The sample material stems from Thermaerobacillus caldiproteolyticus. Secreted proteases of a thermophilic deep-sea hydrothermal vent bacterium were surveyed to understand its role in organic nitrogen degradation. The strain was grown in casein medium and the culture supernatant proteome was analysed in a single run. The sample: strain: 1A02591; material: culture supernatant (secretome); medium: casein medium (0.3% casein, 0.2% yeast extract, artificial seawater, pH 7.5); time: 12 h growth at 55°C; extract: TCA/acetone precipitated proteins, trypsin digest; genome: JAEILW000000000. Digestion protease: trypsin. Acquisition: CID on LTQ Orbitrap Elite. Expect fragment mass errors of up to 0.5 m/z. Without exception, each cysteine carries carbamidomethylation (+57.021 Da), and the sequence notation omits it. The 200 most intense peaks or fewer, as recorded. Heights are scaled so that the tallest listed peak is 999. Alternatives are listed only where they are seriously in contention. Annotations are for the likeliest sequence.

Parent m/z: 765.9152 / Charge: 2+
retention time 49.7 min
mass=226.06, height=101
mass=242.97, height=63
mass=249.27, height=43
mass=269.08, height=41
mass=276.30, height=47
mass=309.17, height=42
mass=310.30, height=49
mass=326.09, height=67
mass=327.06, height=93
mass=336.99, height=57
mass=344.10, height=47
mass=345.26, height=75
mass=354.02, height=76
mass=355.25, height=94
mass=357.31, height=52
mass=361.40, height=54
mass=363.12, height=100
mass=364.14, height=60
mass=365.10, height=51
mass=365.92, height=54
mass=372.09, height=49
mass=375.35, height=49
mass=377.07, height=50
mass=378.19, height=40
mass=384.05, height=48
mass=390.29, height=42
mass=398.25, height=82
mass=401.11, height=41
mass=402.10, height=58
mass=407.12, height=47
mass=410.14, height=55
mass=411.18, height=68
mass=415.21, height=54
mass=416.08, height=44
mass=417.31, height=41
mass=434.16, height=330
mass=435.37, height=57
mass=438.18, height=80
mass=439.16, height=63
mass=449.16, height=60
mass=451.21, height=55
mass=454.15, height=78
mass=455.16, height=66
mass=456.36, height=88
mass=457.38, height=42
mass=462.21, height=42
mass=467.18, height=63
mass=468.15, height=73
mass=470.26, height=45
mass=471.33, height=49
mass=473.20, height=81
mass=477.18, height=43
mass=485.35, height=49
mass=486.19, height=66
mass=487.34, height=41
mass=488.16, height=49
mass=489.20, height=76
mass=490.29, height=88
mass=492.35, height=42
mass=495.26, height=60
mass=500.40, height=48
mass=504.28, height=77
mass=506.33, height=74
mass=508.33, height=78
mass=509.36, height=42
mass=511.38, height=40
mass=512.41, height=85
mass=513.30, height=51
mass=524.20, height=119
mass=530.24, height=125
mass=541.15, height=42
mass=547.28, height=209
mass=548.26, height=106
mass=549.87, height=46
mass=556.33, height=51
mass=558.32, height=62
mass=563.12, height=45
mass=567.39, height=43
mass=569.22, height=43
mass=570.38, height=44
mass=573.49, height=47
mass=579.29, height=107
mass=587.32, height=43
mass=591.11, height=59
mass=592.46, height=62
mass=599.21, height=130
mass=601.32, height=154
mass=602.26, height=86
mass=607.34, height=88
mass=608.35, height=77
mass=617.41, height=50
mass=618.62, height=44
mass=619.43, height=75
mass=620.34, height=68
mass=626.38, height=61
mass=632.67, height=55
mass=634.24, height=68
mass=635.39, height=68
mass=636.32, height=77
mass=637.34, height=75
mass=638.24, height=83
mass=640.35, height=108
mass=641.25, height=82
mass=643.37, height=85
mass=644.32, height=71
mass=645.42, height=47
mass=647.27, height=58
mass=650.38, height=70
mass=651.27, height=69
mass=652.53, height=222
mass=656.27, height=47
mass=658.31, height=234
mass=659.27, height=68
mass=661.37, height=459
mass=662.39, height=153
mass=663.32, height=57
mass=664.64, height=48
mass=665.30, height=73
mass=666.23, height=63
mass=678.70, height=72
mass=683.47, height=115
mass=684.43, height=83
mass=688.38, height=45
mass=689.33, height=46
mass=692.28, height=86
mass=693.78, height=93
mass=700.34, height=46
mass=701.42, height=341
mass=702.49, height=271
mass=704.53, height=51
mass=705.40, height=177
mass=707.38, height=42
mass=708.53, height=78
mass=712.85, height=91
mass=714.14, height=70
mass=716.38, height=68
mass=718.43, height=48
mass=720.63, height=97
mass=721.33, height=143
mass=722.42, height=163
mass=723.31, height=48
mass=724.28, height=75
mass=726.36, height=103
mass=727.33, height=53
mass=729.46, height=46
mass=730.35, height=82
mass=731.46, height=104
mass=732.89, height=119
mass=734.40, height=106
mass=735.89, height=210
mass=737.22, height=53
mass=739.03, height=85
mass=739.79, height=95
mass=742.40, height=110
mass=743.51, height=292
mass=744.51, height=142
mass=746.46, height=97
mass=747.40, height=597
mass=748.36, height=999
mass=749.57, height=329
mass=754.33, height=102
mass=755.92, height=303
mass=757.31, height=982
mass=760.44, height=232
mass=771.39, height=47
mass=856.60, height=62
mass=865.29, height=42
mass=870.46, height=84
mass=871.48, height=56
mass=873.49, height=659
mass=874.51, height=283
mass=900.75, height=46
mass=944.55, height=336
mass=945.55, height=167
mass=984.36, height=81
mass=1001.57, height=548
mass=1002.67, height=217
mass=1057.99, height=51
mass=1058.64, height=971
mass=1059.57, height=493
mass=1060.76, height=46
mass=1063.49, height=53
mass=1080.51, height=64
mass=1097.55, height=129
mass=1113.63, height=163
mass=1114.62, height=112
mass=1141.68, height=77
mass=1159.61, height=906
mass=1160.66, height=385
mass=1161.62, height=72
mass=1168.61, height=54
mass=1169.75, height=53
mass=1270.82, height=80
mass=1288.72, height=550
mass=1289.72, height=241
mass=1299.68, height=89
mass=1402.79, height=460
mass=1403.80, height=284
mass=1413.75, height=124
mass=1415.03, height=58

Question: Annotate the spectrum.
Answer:
* 363.12 = y3
* 434.16 = y4
* 547.28 = y5
* 661.37 = y6
* 760.44 = y7
* 873.49 = y8
* 944.55 = y9
* 1001.57 = y10
* 1058.64 = y11
* 1159.61 = y12
* 1288.72 = y13
* 1402.79 = y14
* 372.09 = b3
* 473.20 = b4
* 530.24 = b5
* 587.32 = b6
* 658.31 = b7
* 771.39 = b8
* 870.46 = b9
* 1097.55 = b11
* 1168.61 = b12
* 643.37 = y6-H2O
* 742.40 = y7-H2O
* 226.06 = b2-NH3
* 355.25 = b3-NH3
* 569.22 = b6-H2O
* 640.35 = b7-H2O
* 754.33 = b8-NH3
* 757.31 = prec-H2O^2+
* 659.27 = b7 13C
* 662.39 = y6 13C
* 871.48 = b9 13C
* 874.51 = y8 13C
* 945.55 = y9 13C
* 1002.67 = y10 13C
* 1059.57 = y11 13C
* 1160.66 = y12 13C
* 1289.72 = y13 13C
* 1403.80 = y14 13C

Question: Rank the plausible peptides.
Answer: KNETGGAIVNIASTR
ID confidence: 99%

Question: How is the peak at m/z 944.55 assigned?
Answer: The peak at m/z 944.55 is assigned to y9, which represents the last 9 residues (AIVNIASTR), charge 1+.

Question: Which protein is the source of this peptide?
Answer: 3-ketoacyl-ACP reductase (HNR31_000995, A0A7W0BY41), residues 130 to 144.

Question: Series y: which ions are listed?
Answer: y3, y4, y5, y6, y7, y8, y9, y10, y11, y12, y13 and y14.

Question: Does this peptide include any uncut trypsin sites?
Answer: 1 (after K1).